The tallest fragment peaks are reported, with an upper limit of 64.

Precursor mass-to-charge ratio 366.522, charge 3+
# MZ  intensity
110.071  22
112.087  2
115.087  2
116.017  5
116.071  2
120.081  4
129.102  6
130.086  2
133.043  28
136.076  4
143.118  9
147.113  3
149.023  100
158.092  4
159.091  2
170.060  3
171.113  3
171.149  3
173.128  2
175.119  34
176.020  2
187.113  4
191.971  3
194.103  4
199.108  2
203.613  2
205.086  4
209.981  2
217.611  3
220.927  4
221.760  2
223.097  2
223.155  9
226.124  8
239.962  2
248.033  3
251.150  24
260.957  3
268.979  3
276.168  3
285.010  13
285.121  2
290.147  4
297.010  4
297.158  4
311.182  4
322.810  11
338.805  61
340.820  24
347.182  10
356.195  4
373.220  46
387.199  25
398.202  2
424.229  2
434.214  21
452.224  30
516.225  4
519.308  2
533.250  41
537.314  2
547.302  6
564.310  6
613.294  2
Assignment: HLNSIC[+57.0215]PTR
Certainty: 99%
Alternative assignments: nothing close
Modified residues: carbamidomethylation on C6
Explained intensity: 46%
Peak identities: y1 175.119; y2 276.168; y3 373.220; y3²⁺ 187.113; y4 533.250; b2 251.150; b4 452.224; y1-NH3 158.092; y3-NH3 356.195; y4-NH3 516.225; b3-H2O 347.182; b4-H2O 434.214; b4-H2O²⁺ 217.611; b5-H2O 547.302; a2 223.155; a4 424.229; int(PT-CO) 171.113; int(PT) 199.108; immonium H 110.071; immonium R-NH3 112.087; immonium C(cam) 133.043

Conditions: Peptides were produced with trypsin as the protease. Recorded on Orbitrap Fusion. Multiply charged fragments may be listed at their singly charged m/z, since the data were charge-deconvoluted.